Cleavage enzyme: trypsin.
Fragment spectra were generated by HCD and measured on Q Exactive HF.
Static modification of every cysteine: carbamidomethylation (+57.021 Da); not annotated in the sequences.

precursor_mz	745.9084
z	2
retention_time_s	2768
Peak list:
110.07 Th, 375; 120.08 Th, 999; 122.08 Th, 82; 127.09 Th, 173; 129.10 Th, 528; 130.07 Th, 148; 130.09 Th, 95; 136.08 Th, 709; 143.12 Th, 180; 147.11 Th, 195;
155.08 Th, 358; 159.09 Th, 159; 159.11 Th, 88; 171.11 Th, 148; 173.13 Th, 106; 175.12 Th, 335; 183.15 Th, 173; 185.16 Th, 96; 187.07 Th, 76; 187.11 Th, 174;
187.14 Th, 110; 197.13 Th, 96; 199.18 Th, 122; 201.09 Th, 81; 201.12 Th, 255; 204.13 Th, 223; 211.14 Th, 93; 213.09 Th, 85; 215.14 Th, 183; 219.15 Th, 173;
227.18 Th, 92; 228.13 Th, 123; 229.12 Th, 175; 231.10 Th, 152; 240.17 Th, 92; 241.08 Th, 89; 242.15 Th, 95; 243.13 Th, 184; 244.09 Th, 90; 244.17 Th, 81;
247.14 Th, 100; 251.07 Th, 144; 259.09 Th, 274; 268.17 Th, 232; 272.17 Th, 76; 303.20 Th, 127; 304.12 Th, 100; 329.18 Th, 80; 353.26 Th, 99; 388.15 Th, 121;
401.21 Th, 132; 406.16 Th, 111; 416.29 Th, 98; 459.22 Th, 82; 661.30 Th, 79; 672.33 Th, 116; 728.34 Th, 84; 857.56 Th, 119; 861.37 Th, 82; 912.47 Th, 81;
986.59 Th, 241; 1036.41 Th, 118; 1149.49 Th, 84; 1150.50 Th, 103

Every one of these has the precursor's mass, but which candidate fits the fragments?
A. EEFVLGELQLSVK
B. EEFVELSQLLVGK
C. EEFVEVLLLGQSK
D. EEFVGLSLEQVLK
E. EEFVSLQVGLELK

Answer: B

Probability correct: 99%
Fragment ions: 120.08 F immonium; 129.10 y1-H2O; 130.09 y1-NH3; 147.11 y1; 187.11 y2-NH3; 204.13 y2; 231.10 a2; 241.08 b2-H2O; 259.09 b2; 303.20 y3; 329.18 int(LSQ); 388.15 b3-H2O; 406.16 b3; 416.29 y4; 857.56 y8; 986.59 y9